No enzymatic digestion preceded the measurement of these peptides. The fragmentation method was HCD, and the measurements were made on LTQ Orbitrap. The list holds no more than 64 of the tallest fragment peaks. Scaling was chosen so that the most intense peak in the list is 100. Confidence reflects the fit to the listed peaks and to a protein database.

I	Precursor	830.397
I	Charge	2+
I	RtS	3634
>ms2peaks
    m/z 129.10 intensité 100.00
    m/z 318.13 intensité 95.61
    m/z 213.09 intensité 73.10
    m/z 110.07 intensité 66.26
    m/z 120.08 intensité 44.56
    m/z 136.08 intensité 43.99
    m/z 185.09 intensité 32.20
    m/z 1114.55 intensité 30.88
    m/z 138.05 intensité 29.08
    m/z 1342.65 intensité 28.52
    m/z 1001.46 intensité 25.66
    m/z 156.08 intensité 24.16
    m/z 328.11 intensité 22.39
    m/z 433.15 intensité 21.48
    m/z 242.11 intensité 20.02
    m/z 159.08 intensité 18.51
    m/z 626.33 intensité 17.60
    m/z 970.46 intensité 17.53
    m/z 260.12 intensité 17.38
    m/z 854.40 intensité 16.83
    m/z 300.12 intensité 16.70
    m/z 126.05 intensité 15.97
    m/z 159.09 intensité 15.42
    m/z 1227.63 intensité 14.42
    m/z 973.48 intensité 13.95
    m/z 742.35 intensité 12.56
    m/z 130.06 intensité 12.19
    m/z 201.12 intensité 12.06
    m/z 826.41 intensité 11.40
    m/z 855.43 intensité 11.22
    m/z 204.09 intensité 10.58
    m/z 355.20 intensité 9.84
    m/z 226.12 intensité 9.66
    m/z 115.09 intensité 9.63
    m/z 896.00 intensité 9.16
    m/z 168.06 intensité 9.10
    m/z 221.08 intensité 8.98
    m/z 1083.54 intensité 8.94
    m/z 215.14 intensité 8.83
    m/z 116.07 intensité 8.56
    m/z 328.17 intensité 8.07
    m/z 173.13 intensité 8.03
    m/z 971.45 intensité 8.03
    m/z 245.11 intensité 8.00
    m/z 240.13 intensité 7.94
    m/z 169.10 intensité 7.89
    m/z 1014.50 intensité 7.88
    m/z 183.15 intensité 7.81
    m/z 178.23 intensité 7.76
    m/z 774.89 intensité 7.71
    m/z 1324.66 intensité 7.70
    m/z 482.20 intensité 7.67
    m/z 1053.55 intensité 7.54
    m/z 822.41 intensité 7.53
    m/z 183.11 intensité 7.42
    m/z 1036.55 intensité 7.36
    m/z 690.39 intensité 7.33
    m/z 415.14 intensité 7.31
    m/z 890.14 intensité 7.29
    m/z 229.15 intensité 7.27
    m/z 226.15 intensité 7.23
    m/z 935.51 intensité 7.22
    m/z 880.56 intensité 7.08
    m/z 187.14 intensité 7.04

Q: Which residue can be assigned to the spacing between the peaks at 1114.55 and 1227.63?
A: The gap equals 113.08 and corresponds to leucine or isoleucine (L/I), which has a residue mass of 113.08.

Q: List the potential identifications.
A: TGTLSQEHFLLDPDS - high, 99%

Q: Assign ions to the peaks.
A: Imm-H = 110.07; Imm-F = 120.08; b2 = 159.08; int LS-CO = 173.13; int LS-H2O = 183.11; int DP-CO = 185.09; int TL-CO = 187.14; int LS = 201.12; int DP = 213.09; int TL = 215.14; y2 = 221.08; b3-H2O = 242.11; b3 = 260.12; y3-H2O = 300.12; y3 = 318.13; int DPD = 328.11; b4-H2O = 355.20; y4-H2O = 415.14; y4 = 433.15; int SQEH = 482.20; y13-H2O^2 = 742.35; b8 = 854.40; b9 = 1001.46; b10 = 1114.55; b11 = 1227.63; b12-H2O = 1324.66; b12 = 1342.65

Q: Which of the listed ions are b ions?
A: b2, b3, b8, b9, b10, b11 and b12.

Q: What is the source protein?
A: Aminopeptidase N (ANPEP, P15144), residues 558 to 572.

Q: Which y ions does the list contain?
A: y2, y3 and y4.